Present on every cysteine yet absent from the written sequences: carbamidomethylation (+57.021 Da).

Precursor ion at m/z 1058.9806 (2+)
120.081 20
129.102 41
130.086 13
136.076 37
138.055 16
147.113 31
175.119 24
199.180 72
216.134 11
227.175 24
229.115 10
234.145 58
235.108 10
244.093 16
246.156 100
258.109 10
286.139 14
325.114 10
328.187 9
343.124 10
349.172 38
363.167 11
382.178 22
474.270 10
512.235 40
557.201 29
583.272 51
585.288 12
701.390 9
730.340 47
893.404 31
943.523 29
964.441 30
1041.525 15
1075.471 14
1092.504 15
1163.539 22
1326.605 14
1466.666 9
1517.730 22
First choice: IIGDSTGM[+15.9949]YAQAYFAYDSK (very high, 99%)
Chemical formula: C95H137N21O32S
Cleavages seen: 12 of 18
Protein match: Pyruvate-ferredoxin oxidoreductase (TDE_2198, Q73KL9)
Protein positions: 439-457
Protein's organism: Treponema denticola
Neutral mass: 2115.947 Da
Labelled peaks: immonium F (120.081), y1-H2O (129.102), y1-NH3 (130.086), immonium Y (136.076), y1 (147.113), a2 (199.180), y2-H2O (216.134), b2 (227.175), y2 (234.145), internal YA (235.108), internal IGD (286.139), y3 (349.172), internal YAQ (363.167), internal AYF (382.178), y4 (512.235), y5 (583.272), y6 (730.340), y7 (893.404), y8 (964.441), y9-NH3 (1075.471), y9 (1092.504), y10 (1163.539), y11 (1326.605), y13-CH4SO (1466.666)

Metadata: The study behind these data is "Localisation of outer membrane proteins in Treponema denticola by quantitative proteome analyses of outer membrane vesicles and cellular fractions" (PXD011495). Sample origin: Treponema denticola ATCC 35405. Sample conditions: strain: ATCC 35405. Proteins were cut into peptides with trypsin. What were the spectra measured on? Q Exactive.